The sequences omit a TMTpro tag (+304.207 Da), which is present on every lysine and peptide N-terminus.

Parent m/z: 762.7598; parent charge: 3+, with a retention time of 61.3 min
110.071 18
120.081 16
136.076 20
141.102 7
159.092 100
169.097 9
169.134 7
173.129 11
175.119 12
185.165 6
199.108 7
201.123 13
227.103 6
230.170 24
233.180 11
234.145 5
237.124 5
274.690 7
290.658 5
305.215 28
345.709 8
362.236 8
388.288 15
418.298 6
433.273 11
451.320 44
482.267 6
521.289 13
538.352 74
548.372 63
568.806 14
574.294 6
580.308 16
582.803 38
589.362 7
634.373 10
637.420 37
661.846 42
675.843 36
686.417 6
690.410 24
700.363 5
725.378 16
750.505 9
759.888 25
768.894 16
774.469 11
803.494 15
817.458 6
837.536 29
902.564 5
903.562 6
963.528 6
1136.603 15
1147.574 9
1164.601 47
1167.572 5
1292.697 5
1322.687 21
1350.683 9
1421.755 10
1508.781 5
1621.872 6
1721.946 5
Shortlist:
1) LREMESNWVSLVSK: confident
Matched intensity: 56%
Cleavages seen: 9 of 13
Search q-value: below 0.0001
Protein: Pre-mRNA-splicing factor SPF27 (BCAS2, O75934)
Peak annotations:
  159.092 immonium W
  538.352 y2
  1164.601 b7
  451.320 y1
  582.803 b7++
  637.420 y3
  675.843 b8++
  837.536 y5
  305.215 tag ion
  759.888 b10-H2O++
  1322.687 a8
  725.378 b9++
  768.894 b10++
  1136.603 a7
  201.123 SL internal
  173.129 SL-CO internal
  750.505 y4
  1147.574 b7-NH3
  1350.683 b8
  574.294 b7-NH3++
  963.528 b5
  686.417 b3-NH3
  482.267 b5++
  817.458 b4-NH3
  418.298 b1

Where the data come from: Source organism: Homo sapiens. Experimental condition: strain: LNCaP; material: nuclear lysate. Protein digestion was performed with trypsin. Run on Orbitrap Exploris 480, fragmented with HCD.